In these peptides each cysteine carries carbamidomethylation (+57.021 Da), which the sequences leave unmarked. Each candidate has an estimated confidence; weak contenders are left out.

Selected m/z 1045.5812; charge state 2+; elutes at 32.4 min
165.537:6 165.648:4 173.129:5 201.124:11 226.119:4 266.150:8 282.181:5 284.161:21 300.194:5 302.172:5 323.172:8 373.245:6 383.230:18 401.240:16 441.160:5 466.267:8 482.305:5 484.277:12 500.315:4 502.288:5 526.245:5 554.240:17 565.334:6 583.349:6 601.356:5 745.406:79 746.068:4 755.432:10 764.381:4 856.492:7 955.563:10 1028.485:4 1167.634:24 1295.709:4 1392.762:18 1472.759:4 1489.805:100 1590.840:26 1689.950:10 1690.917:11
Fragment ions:
755.432 → y7
856.492 → y8 +T
955.563 → y9 +V
1167.634 → y11 +PD
1295.709 → y12 +Q
1392.762 → y13 +P
1489.805 → y14 +P
745.406 → y14^2
1590.840 → y15 +T
1689.950 → y16 +V
201.124 → b2 +VT
302.172 → b3 +T
401.240 → b4 +V
500.315 → b5 +V
601.356 → b6 +T
1472.759 → y14-NH3
284.161 → b3-H2O
383.230 → b4-H2O
482.305 → b5-H2O
583.349 → b6-H2O
173.129 → a2
373.245 → a4
226.119 → internal-PQ
282.181 → internal-TVV-H2O
300.194 → internal-TVV
323.172 → internal-PPQ
Matches: {"VTTVVTPPQPDVTPSPLSVR": "very strong, 99%"}
Calculated mass: 2089.1419 Da; Precursor mass error: +2.8 ppm; Matched intensity: 81%; Bonds covered: 11 of 19; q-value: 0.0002; Measured neutral mass: 2089.148 Da

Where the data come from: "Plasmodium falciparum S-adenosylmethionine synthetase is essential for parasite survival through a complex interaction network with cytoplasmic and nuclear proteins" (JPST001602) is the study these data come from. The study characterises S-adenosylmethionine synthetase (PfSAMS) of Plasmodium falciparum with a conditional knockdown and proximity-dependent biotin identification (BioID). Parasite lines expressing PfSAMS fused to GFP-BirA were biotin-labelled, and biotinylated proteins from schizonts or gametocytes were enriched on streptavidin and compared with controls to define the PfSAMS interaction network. Sample conditions: organism: Plasmodium falciparum; strain: NF54; extract: streptavidin pull-down of biotinylated proteins; method: nanoLC-MS/MS Orbitrap Exploris 480 DDA positive mode. Protease used: trypsin. Fragmentation mode: HCD.